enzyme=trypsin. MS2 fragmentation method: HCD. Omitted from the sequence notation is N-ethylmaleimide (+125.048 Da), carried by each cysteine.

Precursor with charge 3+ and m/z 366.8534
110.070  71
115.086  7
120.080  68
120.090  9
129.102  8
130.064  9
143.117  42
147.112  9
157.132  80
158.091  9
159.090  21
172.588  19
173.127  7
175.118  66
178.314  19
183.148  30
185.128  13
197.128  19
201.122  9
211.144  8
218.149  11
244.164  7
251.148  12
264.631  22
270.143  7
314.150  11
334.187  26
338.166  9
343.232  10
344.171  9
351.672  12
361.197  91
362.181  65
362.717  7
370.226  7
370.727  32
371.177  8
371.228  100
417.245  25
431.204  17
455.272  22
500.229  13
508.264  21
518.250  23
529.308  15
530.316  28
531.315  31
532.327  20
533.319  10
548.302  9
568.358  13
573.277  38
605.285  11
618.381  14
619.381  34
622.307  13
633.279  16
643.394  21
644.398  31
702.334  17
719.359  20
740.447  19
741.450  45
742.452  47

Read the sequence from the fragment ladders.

The precursor ion at m/z 366.8534 carries charge 3+, so its neutral mass is 1097.538 Da.

y series from the C-terminal end, starting value H2O + H+ (19.018):
y1 175.118: +156.100 = R
y2 361.197: +186.079 = W
y3 508.264: +147.067 = F
y4 622.307: +114.043 = N
y5 719.359: +97.052 = P
Delta (MH+ - last y): 379.19 = an open gap

Result: [379.19 Da]PNFWR, incomplete where a mass is shown.

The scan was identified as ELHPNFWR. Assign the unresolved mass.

379.19 Da is ELH, whose residues add up to 379.186.
Peptide mass: 1097.541 Da (calculated).

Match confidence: 0.99
Fragment assignments:
- 110.07: imm(H)
- 120.08: imm(F)
- 158.09: y1-NH3
- 159.09: imm(W)
- 172.59: y2-NH3++
- 175.12: y1
- 344.17: y2-NH3
- 351.67: y5-NH3++
- 361.20: y2
- 362.18: b3-H2O
- 508.26: y3
- 573.28: b5-H2O
- 605.29: y4-NH3
- 622.31: y4
- 702.33: y5-NH3
- 719.36: y5